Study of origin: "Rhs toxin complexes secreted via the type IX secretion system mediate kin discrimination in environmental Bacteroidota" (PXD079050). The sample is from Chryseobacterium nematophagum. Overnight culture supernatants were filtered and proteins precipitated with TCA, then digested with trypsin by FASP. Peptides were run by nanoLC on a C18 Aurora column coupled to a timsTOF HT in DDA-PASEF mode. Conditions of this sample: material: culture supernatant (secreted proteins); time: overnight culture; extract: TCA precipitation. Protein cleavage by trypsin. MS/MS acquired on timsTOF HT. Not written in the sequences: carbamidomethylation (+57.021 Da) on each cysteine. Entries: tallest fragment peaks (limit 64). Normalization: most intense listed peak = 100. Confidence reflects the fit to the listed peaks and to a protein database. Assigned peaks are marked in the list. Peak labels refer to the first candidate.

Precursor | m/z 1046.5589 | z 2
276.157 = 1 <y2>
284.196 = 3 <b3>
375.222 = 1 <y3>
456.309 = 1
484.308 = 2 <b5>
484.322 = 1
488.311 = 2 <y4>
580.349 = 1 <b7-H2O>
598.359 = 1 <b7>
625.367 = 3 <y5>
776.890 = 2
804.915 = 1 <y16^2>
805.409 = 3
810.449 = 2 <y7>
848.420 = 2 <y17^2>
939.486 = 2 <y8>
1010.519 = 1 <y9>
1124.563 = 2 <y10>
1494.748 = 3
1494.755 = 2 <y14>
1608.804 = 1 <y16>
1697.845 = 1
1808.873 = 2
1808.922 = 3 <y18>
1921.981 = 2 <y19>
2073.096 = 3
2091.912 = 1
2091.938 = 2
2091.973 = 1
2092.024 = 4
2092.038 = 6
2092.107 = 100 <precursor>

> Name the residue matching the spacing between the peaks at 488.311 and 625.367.
The gap comes to 137.056. The residue that fits is histidine (H), residue mass 137.059.

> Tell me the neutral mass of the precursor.
By the relation M = (m/z − 1.00728) × 2, M is 2091.103 Da.

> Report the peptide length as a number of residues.
It has 21 residues.

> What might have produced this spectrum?
GIILSGGPSSVNAENAHLVEK, 99%

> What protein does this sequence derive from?
GMP synthase [glutamine-hydrolyzing] (guaA, A0A3M7LCH9), residues 48 to 68.